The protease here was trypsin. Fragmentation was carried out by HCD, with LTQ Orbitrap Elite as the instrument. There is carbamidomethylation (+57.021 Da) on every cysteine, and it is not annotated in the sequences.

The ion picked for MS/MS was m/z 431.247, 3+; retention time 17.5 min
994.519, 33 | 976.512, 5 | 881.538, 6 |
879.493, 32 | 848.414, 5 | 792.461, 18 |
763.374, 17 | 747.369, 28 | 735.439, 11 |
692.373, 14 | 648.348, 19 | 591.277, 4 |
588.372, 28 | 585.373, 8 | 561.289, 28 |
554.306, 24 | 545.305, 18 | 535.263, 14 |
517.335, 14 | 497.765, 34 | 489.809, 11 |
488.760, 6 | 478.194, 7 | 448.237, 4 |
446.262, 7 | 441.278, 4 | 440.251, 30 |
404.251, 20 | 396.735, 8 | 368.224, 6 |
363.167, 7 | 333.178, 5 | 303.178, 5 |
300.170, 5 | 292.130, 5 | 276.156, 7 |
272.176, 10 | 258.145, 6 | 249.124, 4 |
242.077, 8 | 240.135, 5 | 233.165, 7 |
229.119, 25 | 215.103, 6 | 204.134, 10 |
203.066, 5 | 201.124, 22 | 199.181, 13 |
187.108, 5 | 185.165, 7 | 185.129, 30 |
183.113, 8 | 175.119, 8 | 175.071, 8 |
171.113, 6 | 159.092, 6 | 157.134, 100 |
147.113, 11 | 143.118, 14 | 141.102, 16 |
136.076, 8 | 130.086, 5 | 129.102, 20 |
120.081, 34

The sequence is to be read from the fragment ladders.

For the precursor at m/z 431.247 in charge state 3+, the neutral mass is 1290.719 Da.

Start at 19.018 (water plus a proton) and follow the y series from the C-terminus:
y1 147.113: +128.095 = K
y2 276.156: +129.043 = E
y3 404.251: +128.095 = K
y4 517.335: +113.084 = L/I
y5 588.372: +71.037 = A
y6 735.439: +147.067 = F
y7 792.461: +57.022 = G
y8 879.493: +87.032 = S
y9 994.519: +115.026 = D
The whole peptide (MH+) lies 297.21 above the last y ion, matching a stretch that the mass alone does not identify

That gives (297.21 Da)DSGFALKEK; these steps do not settle the rest. L stands for leucine or isoleucine, which have the same mass.

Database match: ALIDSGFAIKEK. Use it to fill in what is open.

297.21 = ALI (calculated 297.205)
Its calculated mass is 1290.718 Da, and the precursor gives 1290.719.

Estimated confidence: 0.99
Matched peaks:
imm(F): 120.081
y1-H2O: 129.102
y1-NH3: 130.086
y1: 147.113
a2: 157.134
int. DS-CO: 175.071
b2: 185.129
int. ID-CO: 201.124
int. DS: 203.066
int. ID: 229.119
y2-H2O: 258.145
y2: 276.156
int. SGF: 292.130
int. SGFA: 363.167
y6++: 368.224
y7++: 396.735
y3: 404.251
y8++: 440.251
y9-H2O++: 488.760
y9++: 497.765
y4: 517.335
y10-H2O++: 545.305
y10++: 554.306
y5: 588.372
y6: 735.439
y7: 792.461
y8: 879.493
y9-H2O: 976.512
y9: 994.519